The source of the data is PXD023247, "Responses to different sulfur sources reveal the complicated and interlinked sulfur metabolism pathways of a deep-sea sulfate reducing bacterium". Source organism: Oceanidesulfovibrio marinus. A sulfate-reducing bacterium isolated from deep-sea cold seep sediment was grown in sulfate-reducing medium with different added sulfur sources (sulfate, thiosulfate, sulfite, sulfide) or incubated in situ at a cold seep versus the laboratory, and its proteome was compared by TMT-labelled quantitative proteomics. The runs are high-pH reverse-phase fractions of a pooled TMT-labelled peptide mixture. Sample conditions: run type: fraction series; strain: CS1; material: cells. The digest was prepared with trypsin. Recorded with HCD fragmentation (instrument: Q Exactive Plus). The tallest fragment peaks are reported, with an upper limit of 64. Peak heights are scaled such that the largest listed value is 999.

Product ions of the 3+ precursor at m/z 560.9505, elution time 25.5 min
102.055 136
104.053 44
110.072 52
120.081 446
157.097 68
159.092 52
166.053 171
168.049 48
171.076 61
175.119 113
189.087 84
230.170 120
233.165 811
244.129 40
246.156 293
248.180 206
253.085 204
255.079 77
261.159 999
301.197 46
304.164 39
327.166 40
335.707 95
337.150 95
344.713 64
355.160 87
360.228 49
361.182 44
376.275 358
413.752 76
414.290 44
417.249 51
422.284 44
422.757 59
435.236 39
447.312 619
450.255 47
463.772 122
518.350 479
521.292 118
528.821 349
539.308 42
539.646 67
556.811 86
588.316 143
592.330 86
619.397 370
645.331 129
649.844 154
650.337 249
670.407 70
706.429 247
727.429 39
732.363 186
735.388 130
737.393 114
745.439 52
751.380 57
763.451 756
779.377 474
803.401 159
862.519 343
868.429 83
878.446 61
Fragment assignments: 175.12 y1 +R; 246.16 y2 +A; 361.18 y3 +D; 645.33 y6 +GNL; 732.36 y7 +S; 803.40 y8 +A; 450.26 b2 +(tmt)-GY; 521.29 b3 +A; 650.34 b4 +E; 779.38 b5 +E; 878.45 b6 +V; 751.38 a5; 102.06 imm E; 230.17 intact tag
Top hit: (tmt)-GYAEEVASGNLDAR (secure)
Formula: C68[13C]4H114N19[15N]O26; Cleavages seen: 10 of 13; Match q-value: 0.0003; Neutral mass: 1679.830 Da